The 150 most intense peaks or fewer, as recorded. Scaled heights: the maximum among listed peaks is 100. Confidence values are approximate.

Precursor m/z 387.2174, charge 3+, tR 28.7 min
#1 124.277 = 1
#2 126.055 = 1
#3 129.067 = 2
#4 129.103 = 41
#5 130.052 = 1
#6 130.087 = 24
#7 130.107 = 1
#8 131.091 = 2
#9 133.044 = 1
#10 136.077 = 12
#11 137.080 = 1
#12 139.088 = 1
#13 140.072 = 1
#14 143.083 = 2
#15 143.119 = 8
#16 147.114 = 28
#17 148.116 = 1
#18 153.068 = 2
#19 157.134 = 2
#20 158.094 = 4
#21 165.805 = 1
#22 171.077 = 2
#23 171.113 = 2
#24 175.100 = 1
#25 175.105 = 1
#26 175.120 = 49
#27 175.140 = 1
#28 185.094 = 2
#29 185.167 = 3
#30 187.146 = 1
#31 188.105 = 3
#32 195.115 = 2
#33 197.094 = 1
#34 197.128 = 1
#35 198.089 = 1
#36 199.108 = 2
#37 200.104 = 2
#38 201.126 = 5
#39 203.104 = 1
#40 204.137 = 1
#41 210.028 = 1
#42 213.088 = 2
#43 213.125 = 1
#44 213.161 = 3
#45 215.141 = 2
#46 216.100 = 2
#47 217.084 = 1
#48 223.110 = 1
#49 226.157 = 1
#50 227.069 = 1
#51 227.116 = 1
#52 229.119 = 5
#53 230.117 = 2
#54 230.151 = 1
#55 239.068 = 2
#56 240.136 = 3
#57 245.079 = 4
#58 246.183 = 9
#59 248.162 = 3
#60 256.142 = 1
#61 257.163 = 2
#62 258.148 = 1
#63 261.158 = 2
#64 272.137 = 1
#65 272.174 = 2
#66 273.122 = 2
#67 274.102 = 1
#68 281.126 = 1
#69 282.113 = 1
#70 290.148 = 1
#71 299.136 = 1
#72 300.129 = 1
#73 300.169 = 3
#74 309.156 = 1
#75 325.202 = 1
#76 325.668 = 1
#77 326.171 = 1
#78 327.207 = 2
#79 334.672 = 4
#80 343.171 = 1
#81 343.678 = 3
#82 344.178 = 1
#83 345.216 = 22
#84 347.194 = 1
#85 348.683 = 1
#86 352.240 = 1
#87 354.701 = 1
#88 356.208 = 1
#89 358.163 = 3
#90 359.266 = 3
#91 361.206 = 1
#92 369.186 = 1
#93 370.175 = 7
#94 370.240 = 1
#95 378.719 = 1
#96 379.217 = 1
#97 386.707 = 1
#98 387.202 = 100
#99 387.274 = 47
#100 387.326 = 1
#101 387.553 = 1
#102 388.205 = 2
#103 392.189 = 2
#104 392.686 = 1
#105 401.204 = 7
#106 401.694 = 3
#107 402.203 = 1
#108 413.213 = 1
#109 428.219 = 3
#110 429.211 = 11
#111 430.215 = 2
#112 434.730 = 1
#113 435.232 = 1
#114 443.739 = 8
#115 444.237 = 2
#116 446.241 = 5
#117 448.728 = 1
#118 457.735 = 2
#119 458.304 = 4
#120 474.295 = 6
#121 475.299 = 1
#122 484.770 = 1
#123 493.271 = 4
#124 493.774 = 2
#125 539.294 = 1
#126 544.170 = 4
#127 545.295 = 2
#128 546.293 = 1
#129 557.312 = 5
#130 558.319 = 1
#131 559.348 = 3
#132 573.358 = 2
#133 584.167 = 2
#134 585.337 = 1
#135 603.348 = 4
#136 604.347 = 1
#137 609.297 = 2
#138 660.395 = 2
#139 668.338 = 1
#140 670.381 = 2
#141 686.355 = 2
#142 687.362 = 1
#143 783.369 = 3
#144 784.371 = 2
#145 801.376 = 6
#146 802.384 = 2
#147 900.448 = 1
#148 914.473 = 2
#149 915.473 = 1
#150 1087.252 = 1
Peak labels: 147.114 (y1); 246.183 (y2); 359.266 (y3); 474.295 (y4); 603.348 (y5); 300.169 (b2); 429.211 (b3); 557.312 (b4); 686.355 (b5); 343.678 (b5++); 801.376 (b6); 914.473 (b7); 457.735 (b7++); 129.103 (y1-H2O); 130.087 (y1-NH3); 585.337 (y5-H2O); 539.294 (b4-H2O); 668.338 (b5-H2O); 334.672 (b5-H2O++); 783.369 (b6-H2O); 392.189 (b6-H2O++); 448.728 (b7-H2O++); 272.174 (a2); 358.163 (int EDL); 130.107 (y1-H2O iso1); 131.091 (y1-NH3 iso1); 148.116 (y1 iso1); 344.178 (b5++ iso1); 430.215 (b3 iso1); 475.299 (y4 iso1); 558.319 (b4 iso1); 604.347 (y5 iso1); 687.362 (b5 iso1); 784.371 (b6-H2O iso1); 802.384 (b6 iso1); 915.473 (b7 iso1)
Ranking:
1) [Acetyl]-RTEKEDLVK [75%]

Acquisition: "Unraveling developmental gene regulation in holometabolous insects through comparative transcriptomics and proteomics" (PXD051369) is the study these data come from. Origin (species): Bombyx mori. The sample: material: whole animal; time: egg, freshly laid (white); stage: egg. The peptides result from digestion with trypsin. The fragmentation method was HCD, and the measurements were made on Orbitrap Exploris 480.